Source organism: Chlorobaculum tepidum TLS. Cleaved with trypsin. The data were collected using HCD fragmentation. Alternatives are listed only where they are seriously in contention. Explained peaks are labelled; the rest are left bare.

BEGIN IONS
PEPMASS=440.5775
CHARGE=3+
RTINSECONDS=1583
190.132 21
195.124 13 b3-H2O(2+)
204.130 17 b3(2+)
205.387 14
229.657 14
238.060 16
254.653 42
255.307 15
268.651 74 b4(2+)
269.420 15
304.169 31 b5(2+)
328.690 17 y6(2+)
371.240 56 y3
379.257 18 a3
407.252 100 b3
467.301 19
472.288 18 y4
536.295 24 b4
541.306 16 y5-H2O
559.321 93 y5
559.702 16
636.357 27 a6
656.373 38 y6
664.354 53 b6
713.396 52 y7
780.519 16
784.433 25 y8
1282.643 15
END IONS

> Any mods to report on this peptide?
Nope.

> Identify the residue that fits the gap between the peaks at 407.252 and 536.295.
The residue mass of glutamate (E) is 129.043, which matches the gap of 129.043.

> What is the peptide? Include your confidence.
RIHEAGPSTPVR
Certainty: 99%

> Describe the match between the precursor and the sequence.
Calculation gives m/z 440.5775, hence an error of +0.1 ppm.

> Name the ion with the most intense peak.
The identity of the m/z 407.252 peak is b3: the first 3 residues (RIH), charge 1+.